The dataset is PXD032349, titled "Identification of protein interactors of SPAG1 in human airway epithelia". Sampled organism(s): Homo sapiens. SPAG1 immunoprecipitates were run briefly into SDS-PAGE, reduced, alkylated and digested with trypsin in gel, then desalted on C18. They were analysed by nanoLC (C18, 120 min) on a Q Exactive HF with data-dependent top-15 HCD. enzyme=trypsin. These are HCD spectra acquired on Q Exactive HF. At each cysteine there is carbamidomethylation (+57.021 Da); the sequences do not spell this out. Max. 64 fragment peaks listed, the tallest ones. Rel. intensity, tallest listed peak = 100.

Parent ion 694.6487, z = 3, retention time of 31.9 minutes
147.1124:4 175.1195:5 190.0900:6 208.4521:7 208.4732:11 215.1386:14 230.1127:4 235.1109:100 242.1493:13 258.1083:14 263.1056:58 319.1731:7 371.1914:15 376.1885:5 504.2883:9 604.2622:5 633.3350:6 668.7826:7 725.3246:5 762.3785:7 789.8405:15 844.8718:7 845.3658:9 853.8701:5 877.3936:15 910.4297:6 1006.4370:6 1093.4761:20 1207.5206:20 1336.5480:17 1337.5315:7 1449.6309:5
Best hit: M(diox)VIQEIENSEDEEGKSGR (highly likely, 85%) or another sequence or form (less likely, 15%)
Modifications: dioxidation on M1
Molecular formula: C82H136N24O37S
Theoretical neutral mass: 2080.9219 Da
Matched intensity: 89%
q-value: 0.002
From protein: Sperm-associated antigen 1 (SPAG1, Q07617)
Residues: 339-356
Taxon: Homo sapiens
Measured neutral mass: 2080.924 Da
Stretches of unproven order: M1-V2, G14-K15, S16-G17
Peak annotations:
175.1195 → y1
230.1127 → internal QE-CO
235.1109 → a2
242.1493 → internal IQ
258.1083 → internal QE
263.1056 → b2
319.1731 → y3
371.1914 → internal IQE
376.1885 → b3
504.2883 → y5
604.2622 → y11 2+
633.3350 → y6
668.7826 → y12 2+
725.3246 → y13 2+
762.3785 → y7
789.8405 → y14 2+
844.8718 → y15-H2O 2+
845.3658 → y15-NH3 2+
853.8701 → y15 2+
877.3936 → y8
910.4297 → y16 2+
1006.4370 → y9
1093.4761 → y10
1207.5206 → y11
1336.5480 → y12
1449.6309 → b12